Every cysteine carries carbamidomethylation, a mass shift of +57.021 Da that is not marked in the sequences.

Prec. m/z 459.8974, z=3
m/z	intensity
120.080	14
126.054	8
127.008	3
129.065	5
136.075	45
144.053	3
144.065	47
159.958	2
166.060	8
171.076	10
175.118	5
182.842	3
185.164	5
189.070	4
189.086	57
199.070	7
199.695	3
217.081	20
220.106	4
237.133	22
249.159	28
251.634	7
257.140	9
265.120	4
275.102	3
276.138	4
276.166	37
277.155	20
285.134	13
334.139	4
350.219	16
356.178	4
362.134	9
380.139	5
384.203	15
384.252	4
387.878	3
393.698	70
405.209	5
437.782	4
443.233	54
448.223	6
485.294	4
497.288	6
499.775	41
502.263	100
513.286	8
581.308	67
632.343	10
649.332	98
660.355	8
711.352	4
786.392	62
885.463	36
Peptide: DTYIVHFPETR
Certainty: confident
Could also be: -
Mods: none
Elemental formula: C63H92N16O19
Calculated monoisotopic mass: 1376.6725 Da
Precursor error: -1.5 ppm
Bonds covered: 9 of 10
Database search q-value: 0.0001
Organism: Ferrimicrobium acidiphilum
Precursor neutral mass: 1376.670 Da
Stretches of unproven order: D1-T2
Labelled peaks: imm(F) 120.080, imm(Y) 136.075, y1 175.118, a2 189.086, b2-H2O 199.070, b2 217.081, int(VH) 237.133, int(YI-CO) 249.159, y4 2+ 251.634, int(HF-CO) 257.140, int(TY) 265.120, y2 276.166, int(YI) 277.155, int(HF) 285.134, int(IVH) 350.219, b6-H2O 2+ 356.178, b3-H2O 362.134, b3 380.139, int(VHF) 384.203, y6 2+ 393.698, y3 405.209, y7 2+ 443.233, int(IVHF) 497.288, y8 2+ 499.775, y4 502.263, int(YIVH) 513.286, y9 2+ 581.308, y5 649.332, b6-H2O 711.352, y6 786.392, y7 885.463

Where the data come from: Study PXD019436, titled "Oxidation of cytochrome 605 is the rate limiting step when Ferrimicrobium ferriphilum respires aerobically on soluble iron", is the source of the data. Sample: Ferrimicrobium acidiphilum DSM 19497. Conditions of this sample: strain: DSM 19497; material: cells. Digestion: trypsin. Spectra were recorded on Orbitrap Fusion using HCD fragmentation.